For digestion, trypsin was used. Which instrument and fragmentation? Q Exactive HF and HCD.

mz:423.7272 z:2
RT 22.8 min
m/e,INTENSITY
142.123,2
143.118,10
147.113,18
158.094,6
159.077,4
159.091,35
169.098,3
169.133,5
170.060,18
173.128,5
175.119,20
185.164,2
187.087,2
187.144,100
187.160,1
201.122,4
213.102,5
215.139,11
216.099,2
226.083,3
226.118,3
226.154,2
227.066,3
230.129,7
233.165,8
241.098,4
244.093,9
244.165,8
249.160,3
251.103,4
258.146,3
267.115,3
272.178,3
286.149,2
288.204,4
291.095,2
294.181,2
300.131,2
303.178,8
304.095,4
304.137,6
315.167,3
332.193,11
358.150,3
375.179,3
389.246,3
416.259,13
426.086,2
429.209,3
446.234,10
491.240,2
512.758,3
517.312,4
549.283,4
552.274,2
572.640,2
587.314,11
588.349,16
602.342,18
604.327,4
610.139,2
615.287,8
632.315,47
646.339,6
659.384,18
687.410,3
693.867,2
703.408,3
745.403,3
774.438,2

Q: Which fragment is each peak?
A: 147.113 -> y1; 159.091 -> imm(W); 187.144 -> a2; 215.139 -> b2; 258.146 -> y2-NH3; 300.131 -> int(NGQ); 315.167 -> y3-NH3; 332.193 -> y3; 358.150 -> int(WNG); 429.209 -> y4-NH3; 446.234 -> y4; 615.287 -> y5-NH3; 632.315 -> y5; 745.403 -> y6

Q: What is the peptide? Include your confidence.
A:
1. TLWNGQK (0.98)

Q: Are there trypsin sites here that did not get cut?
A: None.

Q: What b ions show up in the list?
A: b2.

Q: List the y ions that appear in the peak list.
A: y1, y3, y4, y5 and y6.